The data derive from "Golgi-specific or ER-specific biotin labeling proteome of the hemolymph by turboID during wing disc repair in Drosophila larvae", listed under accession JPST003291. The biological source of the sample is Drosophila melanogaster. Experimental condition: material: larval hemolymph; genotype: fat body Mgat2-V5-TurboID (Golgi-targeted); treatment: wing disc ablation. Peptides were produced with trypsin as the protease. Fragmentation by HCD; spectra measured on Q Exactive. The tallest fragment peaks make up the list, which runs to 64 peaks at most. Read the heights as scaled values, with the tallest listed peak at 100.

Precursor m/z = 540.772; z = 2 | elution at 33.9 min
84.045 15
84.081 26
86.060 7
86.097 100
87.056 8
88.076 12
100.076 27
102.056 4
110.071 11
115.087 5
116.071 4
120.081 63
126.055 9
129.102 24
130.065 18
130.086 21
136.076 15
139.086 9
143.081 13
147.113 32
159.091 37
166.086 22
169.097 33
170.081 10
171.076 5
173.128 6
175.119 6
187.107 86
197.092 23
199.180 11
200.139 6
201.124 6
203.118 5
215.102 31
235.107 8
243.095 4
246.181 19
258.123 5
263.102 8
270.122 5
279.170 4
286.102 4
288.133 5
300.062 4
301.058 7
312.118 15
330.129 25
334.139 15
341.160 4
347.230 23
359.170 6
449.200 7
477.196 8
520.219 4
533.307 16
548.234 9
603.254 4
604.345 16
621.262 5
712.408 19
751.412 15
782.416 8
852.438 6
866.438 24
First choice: [Delta:H(2)C(2)]-STDFAWTVK
How sure: 90%
Modified residues: an acetaldehyde adduct on the N-terminus
Calculated monoisotopic mass: 1079.5288 Da
Bond coverage: 7 of 8
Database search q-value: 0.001
Source protein: Larval serum protein 1 alpha chain (Lsp1alpha, P11995)
Observed mass: 1079.529 Da
What each peak is: a2 at 187.107 | Imm-F at 120.081 | Imm-W at 159.091 | y1 at 147.113 | b2 at 215.102 | Imm-K-17 at 84.081 | b3 at 330.129 | y1-18 at 129.102 | y7 at 866.438 | b2-18 at 197.092 | y3 at 347.230 | y1-17 at 130.086 | y2 at 246.181 | y4 at 533.307 | y5 at 604.345 | b3-18 at 312.118 | int(DFA) at 334.139 | y6 at 751.412 | b5 at 548.234 | int(DF-28) at 235.107 | b4 at 477.196 | int(DF) at 263.102 | a4 at 449.200 | a1 at 86.060 | int(AWT) at 359.170 | int(TV-28) at 173.128 | int(TV) at 201.124 | int(AW) at 258.123 | int(WT) at 288.133 | int(WT-18) at 270.122 | int(AWT-18) at 341.160 | int(DFAW) at 520.219